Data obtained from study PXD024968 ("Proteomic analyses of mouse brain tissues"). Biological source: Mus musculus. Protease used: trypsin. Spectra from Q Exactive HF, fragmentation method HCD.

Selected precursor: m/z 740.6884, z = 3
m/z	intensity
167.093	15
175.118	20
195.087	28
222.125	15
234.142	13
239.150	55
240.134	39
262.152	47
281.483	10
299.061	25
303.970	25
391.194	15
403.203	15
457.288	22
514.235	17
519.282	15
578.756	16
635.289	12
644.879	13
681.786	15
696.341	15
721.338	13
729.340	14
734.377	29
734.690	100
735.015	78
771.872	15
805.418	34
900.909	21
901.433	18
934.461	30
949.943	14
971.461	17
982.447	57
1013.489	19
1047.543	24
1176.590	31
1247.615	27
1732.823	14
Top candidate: QKYEETH[+57.0215]AELEASQKESR, moderate, 70%; else another sequence or form, very weak, 30%
Labelled peaks: y1 (175.118); b2-H2O (239.150); b2-NH3 (240.134); y2 (262.152); y3 (391.194); b3-NH3 (403.203); b8-NH3++ (514.235); y4 (519.282); b9-NH3++ (578.756); b10-NH3++ (635.289); y6 (734.377); p-H2O+++ (734.690); p-NH3+++ (735.015); y13++ (771.872); y7 (805.418); y15++ (900.909); y8 (934.461); b16-NH3++ (971.461); y16++ (982.447); y9 (1047.543); y10 (1176.590); y11 (1247.615)